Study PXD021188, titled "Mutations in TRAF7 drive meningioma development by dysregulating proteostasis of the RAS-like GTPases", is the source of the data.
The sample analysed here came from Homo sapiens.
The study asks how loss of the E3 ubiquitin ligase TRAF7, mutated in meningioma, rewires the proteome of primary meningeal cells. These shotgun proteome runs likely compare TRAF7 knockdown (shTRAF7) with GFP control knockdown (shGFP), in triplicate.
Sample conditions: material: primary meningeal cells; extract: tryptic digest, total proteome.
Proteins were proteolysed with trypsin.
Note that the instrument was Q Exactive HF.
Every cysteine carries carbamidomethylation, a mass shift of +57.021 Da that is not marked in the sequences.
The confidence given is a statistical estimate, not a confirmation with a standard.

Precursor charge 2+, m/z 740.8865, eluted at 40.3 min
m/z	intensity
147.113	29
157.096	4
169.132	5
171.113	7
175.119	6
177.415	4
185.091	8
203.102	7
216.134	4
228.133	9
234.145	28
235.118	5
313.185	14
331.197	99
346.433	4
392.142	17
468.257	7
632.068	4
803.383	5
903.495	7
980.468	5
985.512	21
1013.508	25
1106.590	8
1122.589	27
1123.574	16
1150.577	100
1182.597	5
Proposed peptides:
#1 GLGACTSRPIHPSK, probability 99%
Elemental formula: C62H105N21O19S | Cleavages seen: 8 of 13 | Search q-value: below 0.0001 | Source protein: NIF3-like protein 1 (NIF3L1, Q9GZT8) | Residues: 144-157 | Precursor neutral mass: 1479.758 Da | Order not fixed by the main ion series: G1-L2, C5-R8, P9-I10
Labelled peaks:
147.113	29	y1
157.096	4	internal PS-CO
169.132	5	unknown
171.113	7	b2
175.119	6	unknown
177.415	4	unknown
185.091	8	internal PS
203.102	7	unknown
216.134	4	y2-H2O
228.133	9	b3
234.145	28	y2
235.118	5	internal HP
313.185	14	y3-H2O
331.197	99	y3
346.433	4	unknown
392.142	17	unknown
468.257	7	y4
632.068	4	unknown
803.383	5	b8
903.495	7	unknown
980.468	5	unknown
985.512	21	unknown
1013.508	25	unknown
1106.590	8	unknown
1122.589	27	a11
1123.574	16	unknown
1150.577	100	b11
1182.597	5	y10